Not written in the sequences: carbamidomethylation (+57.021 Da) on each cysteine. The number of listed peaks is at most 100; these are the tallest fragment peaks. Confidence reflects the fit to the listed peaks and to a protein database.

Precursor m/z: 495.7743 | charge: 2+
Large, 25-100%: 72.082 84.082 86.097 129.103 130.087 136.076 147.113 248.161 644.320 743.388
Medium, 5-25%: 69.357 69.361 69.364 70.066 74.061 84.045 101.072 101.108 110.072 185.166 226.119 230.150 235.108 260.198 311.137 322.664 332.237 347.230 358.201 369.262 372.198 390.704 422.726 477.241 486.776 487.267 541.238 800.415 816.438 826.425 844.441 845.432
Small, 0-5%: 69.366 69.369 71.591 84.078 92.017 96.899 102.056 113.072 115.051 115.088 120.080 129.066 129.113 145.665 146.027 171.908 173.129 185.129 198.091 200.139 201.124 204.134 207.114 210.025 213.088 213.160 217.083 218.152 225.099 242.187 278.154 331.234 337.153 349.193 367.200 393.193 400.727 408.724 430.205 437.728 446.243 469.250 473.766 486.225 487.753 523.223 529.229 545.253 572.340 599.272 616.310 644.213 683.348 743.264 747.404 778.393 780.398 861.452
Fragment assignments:
* 147.113 = y1
* 248.161 = y2
* 347.230 = y3
* 778.393 = y6
* 446.243 = y7²⁺
* 213.160 = b2
* 369.262 = b3
* 644.320 = b5
* 322.664 = b5²⁺
* 743.388 = b6
* 372.198 = b6²⁺
* 844.441 = b7
* 422.726 = b7²⁺
* 129.103 = y1-H2O
* 130.087 = y1-NH3
* 230.150 = y2-H2O
* 437.728 = y7-NH3²⁺
* 826.425 = b7-H2O
* 185.166 = a2
* 816.438 = a7
* 487.267 = prec-NH3²⁺
* 173.129 = int. VT-CO
* 201.124 = int. VT
* 545.253 = int. LRCD
* 72.082 = immonium V
* 74.061 = immonium T
* 84.082 = immonium K-NH3
* 86.097 = immonium L/I
* 101.108 = immonium K
* 129.113 = immonium R
Peptide call: VLRCDVTK (high)
Modified residues: only the fixed ones | Bonds covered: 6 of 7 | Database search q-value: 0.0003 | Protein's organism: Mus musculus | Precursor neutral mass: 989.534 Da

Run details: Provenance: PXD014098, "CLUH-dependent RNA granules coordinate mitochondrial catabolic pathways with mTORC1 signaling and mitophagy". The sample analysed here came from Mus musculus. The study asks how the mRNA-binding protein CLUH organises mitochondrial metabolism in liver cells in response to nutrients. Label-free proteomics compared primary hepatocytes from liver-specific Cluh knockout mice and wild-type littermates, under basal glucose-rich medium and after 2 h of HBSS starvation. Enzymatic digestion was performed using trypsin. Fragmentation was carried out by HCD, with Q Exactive as the instrument.